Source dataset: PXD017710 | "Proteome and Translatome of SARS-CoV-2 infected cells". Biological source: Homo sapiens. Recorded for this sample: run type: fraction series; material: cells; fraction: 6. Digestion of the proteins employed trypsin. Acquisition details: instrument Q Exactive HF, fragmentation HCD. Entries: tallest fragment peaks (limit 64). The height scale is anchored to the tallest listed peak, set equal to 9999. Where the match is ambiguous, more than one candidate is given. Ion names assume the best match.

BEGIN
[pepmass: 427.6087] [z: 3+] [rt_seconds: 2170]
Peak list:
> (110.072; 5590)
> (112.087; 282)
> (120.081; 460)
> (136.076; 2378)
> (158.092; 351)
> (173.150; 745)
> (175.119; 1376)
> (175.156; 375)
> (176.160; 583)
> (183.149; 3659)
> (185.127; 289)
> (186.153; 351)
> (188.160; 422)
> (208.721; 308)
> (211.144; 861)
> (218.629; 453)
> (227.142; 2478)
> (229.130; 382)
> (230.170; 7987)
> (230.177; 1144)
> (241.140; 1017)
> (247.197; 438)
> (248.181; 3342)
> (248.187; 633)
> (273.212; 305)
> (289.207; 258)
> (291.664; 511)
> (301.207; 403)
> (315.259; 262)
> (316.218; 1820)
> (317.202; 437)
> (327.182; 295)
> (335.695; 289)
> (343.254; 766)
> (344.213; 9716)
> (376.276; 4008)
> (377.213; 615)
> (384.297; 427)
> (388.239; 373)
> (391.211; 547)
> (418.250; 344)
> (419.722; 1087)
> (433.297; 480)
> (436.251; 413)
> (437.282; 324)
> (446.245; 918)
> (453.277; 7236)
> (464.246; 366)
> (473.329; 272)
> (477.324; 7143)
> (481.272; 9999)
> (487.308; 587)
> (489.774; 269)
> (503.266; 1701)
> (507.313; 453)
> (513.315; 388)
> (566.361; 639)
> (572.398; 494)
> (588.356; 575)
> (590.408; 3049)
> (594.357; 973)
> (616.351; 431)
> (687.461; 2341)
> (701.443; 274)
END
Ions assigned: 376.28 y1, 477.32 y2, 590.41 y3, 687.46 y4, 344.21 b1, 481.27 b2, 241.14 b2++, 594.36 b3, 453.28 b6++, 572.40 y3-H2O, 464.25 b2-NH3, 316.22 a1, 566.36 a3, 183.15 internal LP-CO, 211.14 internal LP, 110.07 immonium H, 230.17 whole tag
Peptide call: (tmt)-NHLPLTK(tmt)
Assignment confidence: 0.99
Could also be: none
PTMs: a TMT 6/10/11-plex tag on the N-terminus and a TMT 6/10/11-plex tag on K7
Backbone bonds with an ion: 6 of 6
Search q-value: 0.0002
Protein: GH3 domain-containing protein (GHDC, Q8N2G8)
Location: 95-101
Species: Homo sapiens
Observed mass: 1279.804 Da
Order not shown by the fragments: none